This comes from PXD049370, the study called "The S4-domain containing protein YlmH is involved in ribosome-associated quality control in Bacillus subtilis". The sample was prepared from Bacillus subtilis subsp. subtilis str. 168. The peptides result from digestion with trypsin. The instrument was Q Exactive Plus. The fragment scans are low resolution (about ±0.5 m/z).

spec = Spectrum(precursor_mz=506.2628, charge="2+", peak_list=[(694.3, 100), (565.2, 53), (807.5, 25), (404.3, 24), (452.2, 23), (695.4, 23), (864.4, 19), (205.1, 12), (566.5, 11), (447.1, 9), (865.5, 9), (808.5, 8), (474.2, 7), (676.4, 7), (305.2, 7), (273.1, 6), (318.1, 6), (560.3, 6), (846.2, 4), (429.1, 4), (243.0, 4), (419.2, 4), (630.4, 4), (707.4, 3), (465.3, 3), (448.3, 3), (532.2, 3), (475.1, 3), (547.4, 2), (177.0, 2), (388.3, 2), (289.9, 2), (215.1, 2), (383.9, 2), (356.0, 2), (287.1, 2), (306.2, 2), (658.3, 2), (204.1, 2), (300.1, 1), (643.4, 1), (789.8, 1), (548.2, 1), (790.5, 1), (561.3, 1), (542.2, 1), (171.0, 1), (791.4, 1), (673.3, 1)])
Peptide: FGIEIM[Oxidation]TGK [0.99]
Modified residues: oxidation on M6 | Chemical formula: C45H74N10O14S | Precursor error: +0.4 ppm | Backbone bonds with an ion: 6 of 8 | Source protein: IrrE N-terminal-like domain-containing protein (Q84BM7) | Protein positions: 36-44 | Stretches of unproven order: T7-K9
Fragment matches:
305.2 → y3
452.2 → y4
565.2 → y5
694.3 → y6
807.5 → y7
404.3 → y7++
864.4 → y8
205.1 → b2
318.1 → b3
447.1 → b4
560.3 → b5
707.4 → b6
547.4 → y5-H2O
676.4 → y6-H2O
429.1 → b4-H2O
177.0 → a2
419.2 → a4
448.3 → b4 isotope
561.3 → b5 isotope
695.4 → y6 isotope